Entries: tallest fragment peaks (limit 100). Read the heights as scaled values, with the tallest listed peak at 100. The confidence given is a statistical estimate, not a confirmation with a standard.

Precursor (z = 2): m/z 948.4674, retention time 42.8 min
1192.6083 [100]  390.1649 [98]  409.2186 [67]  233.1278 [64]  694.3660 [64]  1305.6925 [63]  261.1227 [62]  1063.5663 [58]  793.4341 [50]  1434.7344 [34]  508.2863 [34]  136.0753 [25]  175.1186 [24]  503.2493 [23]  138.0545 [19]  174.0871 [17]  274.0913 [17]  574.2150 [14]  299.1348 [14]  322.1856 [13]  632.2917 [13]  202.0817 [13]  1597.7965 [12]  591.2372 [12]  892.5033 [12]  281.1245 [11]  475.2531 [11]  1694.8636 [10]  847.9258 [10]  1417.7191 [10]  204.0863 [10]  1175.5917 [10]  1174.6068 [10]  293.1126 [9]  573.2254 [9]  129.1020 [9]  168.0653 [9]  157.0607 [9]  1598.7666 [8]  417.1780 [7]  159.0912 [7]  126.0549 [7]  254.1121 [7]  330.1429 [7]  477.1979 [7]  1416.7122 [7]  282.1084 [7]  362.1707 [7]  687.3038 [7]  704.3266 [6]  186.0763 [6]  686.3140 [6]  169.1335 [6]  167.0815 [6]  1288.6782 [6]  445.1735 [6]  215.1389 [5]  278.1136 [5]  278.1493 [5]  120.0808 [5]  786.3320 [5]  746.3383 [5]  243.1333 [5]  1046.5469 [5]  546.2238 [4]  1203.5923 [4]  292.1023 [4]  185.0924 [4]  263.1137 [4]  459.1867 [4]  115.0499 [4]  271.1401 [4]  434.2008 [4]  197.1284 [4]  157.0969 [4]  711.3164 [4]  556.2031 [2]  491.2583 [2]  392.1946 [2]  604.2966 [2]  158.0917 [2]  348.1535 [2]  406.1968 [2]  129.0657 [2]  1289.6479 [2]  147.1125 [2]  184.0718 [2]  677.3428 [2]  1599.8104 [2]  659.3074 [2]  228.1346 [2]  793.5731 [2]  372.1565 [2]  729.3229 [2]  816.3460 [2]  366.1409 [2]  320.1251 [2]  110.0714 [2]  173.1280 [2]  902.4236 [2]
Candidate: NSPYEIENGVVWVSFR
Match confidence: high
Calculated monoisotopic mass: 1894.9214 Da | Matched intensity: 84% | Precursor neutral mass: 1894.920 Da | Order taken from the database: N1-S2, N8-G9
Peak identities: y1 175.1186 | y2 322.1856 | y3 409.2186 | y4 508.2863 | y5 694.3660 | y6 793.4341 | y7 892.5033 | y9 1063.5663 | y10 1192.6083 | y11 1305.6925 | y12 1434.7344 | y13 1597.7965 | y14 1694.8636 | y14++ 847.9258 | b2 202.0817 | b3 299.1348 | b5 591.2372 | b6 704.3266 | y1-NH3 158.0917 | y3-NH3 392.1946 | y4-NH3 491.2583 | y5-NH3 677.3428 | y9-NH3 1046.5469 | y10-H2O 1174.6068 | y10-NH3 1175.5917 | y12-H2O 1416.7122 | y12-NH3 1417.7191 | b2-H2O 184.0718 | b3-H2O 281.1245 | b3-NH3 282.1084 | b4-NH3 445.1735 | b5-H2O 573.2254 | b5-NH3 574.2150 | b6-H2O 686.3140 | b6-NH3 687.3038 | b7-NH3 816.3460 | a2 174.0871 | a3 271.1401 | internal-GV-CO 129.1020 | internal-GV 157.0969 | internal-SP-H2O 167.0815 | internal-SP 185.0924 | internal-EI-CO 215.1389 | internal-PY-CO 233.1278 | internal-EI 243.1333 | internal-PY 261.1227 | internal-YE 293.1126 | internal-SPY-H2O 330.1429 | internal-SPY 348.1535 | internal-PYE-H2O 372.1565 | internal-PYE 390.1649 | internal-YEI 406.1968 | internal-SPYE 477.1979 | internal-PYEI 503.2493 | internal-PYEIE 632.2917 | internal-PYEIEN 746.3383 | Imm-F 120.0808 | Imm-Y 136.0753 | Imm-W 159.0912

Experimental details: This one is from Homo sapiens. Conditions of this sample: material: urine; clinical group: healthy; extract: protein fraction (ultrafiltration retentate, digested); fraction: fraction 3-5; method: LC-MS/MS, Q Exactive. Fragmentation: HCD.